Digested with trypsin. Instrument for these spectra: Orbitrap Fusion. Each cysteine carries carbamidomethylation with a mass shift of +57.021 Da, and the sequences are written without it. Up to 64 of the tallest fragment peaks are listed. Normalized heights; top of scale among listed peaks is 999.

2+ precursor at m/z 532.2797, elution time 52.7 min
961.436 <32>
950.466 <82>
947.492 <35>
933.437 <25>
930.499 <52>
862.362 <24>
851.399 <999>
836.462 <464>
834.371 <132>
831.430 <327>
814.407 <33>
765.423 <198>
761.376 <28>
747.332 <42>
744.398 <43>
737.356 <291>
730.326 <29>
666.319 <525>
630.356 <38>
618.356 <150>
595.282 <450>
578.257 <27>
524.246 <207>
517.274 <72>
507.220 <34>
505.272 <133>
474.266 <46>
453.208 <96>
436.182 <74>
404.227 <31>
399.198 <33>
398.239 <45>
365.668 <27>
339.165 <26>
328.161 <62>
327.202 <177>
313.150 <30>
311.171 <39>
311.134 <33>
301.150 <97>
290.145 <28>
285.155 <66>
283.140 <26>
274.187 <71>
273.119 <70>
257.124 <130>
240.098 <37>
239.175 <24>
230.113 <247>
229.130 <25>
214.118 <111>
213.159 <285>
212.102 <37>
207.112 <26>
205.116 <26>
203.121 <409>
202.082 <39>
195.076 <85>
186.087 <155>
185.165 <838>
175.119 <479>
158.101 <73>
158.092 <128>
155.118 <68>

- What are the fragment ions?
  175.119 [y1 +R], 290.145 [y2 +D], 453.208 [y3 +Y], 524.246 [y4 +A], 595.282 [y5 +A], 666.319 [y6 +A], 737.356 [y7 +A], 851.399 [y8 +N], 950.466 [y9 +V], 213.159 [b2 +LV], 327.202 [b3 +N], 398.239 [b4 +A], 158.092 [y1-NH3], 273.119 [y2-NH3], 436.182 [y3-NH3], 507.220 [y4-NH3], 578.257 [y5-NH3], 834.371 [y8-NH3], 933.437 [y9-NH3], 185.165 [a2], 186.087 [NA internal], 214.118 [VN internal], 257.124 [NAA internal], 285.155 [VNA internal], 328.161 [NAAA internal]

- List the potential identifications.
    LVNAAAAYDR, probability 99%
Likely also present: MVSNINEVR (2+), giving 274.187 [y2], 517.274 [y4], 630.356 [y5], 744.398 [y6], 831.430 [y7], 930.499 [y8]